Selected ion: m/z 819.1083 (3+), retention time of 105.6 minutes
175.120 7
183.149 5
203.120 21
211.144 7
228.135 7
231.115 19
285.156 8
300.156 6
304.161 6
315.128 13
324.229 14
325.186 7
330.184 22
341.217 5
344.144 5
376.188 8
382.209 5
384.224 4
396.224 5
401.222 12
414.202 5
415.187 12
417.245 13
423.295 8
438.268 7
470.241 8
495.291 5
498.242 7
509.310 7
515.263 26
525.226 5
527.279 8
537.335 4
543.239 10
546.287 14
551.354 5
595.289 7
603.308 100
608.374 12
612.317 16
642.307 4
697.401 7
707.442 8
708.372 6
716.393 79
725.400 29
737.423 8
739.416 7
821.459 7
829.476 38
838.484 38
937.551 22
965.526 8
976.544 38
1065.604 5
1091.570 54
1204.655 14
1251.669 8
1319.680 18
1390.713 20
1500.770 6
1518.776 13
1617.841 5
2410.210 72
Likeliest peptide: MVVANPILVQADIDFLLGELER (99%)
Mods: none
Molecular formula: C111H183N27O33S
Calculated monoisotopic mass: 2454.3192 Da
Share of listed intensity explained: 81%
Neutral mass: 2454.303 Da
Fragment ions: 175.120 y1, 304.161 y2, 417.245 y3, 546.287 y4, 603.308 y5, 716.393 y6, 829.476 y7, 976.544 y8, 1091.570 y9, 1204.655 y10, 1319.680 y11, 1390.713 y12, 1518.776 y13, 1617.841 y14, 231.115 b2, 330.184 b3, 401.222 b4, 515.263 b5, 612.317 b6, 725.400 b7, 838.484 b8, 937.551 b9, 1065.604 b10, 1251.669 b12, 1500.770 y13-18, 498.242 b5-17, 595.289 b6-17, 708.372 b7-17, 821.459 b8-17, 203.120 a2, 697.401 a7, 183.149 int. PI-28, 211.144 int. PI, 228.135 int. VQ, 285.156 int. VAN, 300.156 int. ADI, 315.128 int. QAD, 324.229 int. PIL, 325.186 int. NPI, 341.217 int. LVQ, 344.144 int. DID, 376.188 int. IDF, 382.209 int. VANP, 384.224 int. VVAN, 396.224 int. ANPI, 423.295 int. PILV, 438.268 int. NPIL, 551.354 int. PILVQ

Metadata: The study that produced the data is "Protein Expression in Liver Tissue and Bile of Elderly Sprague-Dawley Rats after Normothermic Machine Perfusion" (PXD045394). The biological material was derived from Rattus norvegicus. The sample: strain: Sprague-Dawley; material: liver tissue. The peptides result from digestion with trypsin. The measurements were made on impact II.